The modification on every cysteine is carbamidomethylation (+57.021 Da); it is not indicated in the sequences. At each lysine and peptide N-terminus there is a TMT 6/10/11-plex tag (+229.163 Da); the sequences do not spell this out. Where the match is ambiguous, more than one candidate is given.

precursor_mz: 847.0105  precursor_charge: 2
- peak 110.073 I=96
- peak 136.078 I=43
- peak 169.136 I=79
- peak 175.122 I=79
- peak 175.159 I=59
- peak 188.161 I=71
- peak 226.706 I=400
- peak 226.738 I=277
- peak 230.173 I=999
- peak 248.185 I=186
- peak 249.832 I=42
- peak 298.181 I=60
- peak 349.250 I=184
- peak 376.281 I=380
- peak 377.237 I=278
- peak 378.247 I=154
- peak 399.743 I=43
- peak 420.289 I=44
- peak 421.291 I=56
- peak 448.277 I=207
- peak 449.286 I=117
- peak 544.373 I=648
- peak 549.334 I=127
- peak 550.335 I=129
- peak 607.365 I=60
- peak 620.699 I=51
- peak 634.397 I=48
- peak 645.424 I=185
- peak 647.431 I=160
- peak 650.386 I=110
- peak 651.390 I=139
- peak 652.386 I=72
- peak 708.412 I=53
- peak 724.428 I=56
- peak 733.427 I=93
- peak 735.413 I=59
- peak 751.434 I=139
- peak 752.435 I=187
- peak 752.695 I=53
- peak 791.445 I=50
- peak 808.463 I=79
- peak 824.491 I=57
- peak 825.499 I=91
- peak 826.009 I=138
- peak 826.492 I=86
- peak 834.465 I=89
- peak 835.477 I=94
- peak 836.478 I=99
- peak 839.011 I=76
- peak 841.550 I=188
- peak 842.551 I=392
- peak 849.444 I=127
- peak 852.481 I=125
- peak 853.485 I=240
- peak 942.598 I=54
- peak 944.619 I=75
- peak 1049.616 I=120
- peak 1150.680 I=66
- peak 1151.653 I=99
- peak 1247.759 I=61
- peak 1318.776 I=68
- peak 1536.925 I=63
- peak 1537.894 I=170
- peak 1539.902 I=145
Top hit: FATTTTPVTPAK (prob. 0.99)
Modifications: only the fixed ones
Calculated monoisotopic mass: 1691.9864 Da
Share of listed intensity explained: 49%
Backbone bonds with an ion: 9 of 11
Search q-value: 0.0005
Observed mass: 1692.006 Da
Termini: one end was not made by the enzyme
Order taken from the database: P7-V8, P10-A11
Assigned peaks: y1 = 376.281 | y3 = 544.373 | y4 = 645.424 | y6 = 841.550 | y7 = 942.598 | b1 = 377.237 | b2 = 448.277 | b3 = 549.334 | b4 = 650.386 | b5 = 751.434 | b6 = 852.481 | b5-18 = 733.427 | b6-18 = 834.465 | a1 = 349.250 | a2 = 420.289 | a6 = 824.491 | int. TPV = 298.181 | whole tag = 230.173 | b1 isotope = 378.247 | b2 isotope = 449.286 | b6-18 isotope = 835.477 | b6-18 2nd isotope = 836.478

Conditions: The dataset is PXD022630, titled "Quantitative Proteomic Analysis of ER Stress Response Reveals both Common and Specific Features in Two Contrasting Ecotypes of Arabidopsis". Species sampled: Arabidopsis thaliana. Experimental condition: material: whole seedlings. The proteins had been digested by trypsin. The spectra come from Q Exactive, and fragmentation was by HCD.